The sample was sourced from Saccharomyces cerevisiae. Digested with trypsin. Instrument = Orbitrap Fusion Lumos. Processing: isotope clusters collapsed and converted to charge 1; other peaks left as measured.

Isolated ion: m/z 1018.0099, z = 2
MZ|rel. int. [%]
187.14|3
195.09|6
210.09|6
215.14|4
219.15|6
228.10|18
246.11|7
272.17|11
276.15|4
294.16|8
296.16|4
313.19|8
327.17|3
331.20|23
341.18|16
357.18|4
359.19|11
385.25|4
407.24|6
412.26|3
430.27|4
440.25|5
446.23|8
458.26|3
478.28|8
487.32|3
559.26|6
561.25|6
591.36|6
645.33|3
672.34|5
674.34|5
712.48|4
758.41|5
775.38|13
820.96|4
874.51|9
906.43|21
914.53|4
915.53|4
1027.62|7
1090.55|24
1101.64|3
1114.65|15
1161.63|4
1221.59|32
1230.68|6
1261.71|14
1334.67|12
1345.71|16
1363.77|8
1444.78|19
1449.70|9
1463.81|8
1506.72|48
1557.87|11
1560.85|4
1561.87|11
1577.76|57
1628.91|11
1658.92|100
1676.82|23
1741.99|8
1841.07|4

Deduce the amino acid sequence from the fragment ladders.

From precursor m/z 1018.0099 and charge 2+, the neutral mass comes to 2034.005 Da.

y series from the C-terminal end, starting value H2O + H+ (19.018):
y 331.20: +312.18 = residues not identified by this step
y 446.23: +115.03 = D
y 561.25: +115.02 = D
y 674.34: +113.09 = L/I
y 775.38: +101.04 = T
y 906.43: +131.05 = M
y 1090.55: +184.12 = a gap consistent with A + L/I
y 1221.59: +131.04 = M
y 1334.67: +113.08 = L/I
y 1449.70: +115.03 = D
y 1506.72: +57.02 = G
y 1577.76: +71.04 = A
y 1676.82: +99.06 = V
Subtracting the last y ion from MH+: 358.19 = residues not identified by this step

Take a proton (1.007) as the start and read the b series from the N-terminus:
b 246.11: +245.10 = a gap consistent with M + N
b 359.19: +113.08 = L/I
b 458.26: +99.07 = V

Together the steps give (245.10 Da)LVAGDLM(184.12 Da)MTLDD(312.18 Da), with each open stretch written as its mass. Read L as L or I.

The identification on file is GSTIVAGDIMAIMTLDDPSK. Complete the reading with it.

Gap 245.10 -> GST (245.101)
Gap 184.12 -> AI (184.121)
Gap 312.18 -> PSK (312.180)
Total: 2034.001 Da calculated, 2034.005 Da from the precursor.

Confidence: near certain
Explained peaks:
int. TI-CO	187.14
int. TI	215.14
b3-H2O+	228.10
b3+	246.11
y3-H2O+	313.19
y3+	331.20
b4-H2O+	341.18
int. AGDI	357.18
b4+	359.19
a5+	430.27
b5-H2O+	440.25
y4+	446.23
b5+	458.26
y5+	561.25
y6+	674.34
y7+	775.38
y8+	906.43
y10+	1090.55
y11+	1221.59
y12+	1334.67
y13+	1449.70
y14+	1506.72
y15+	1577.76
y16+	1676.82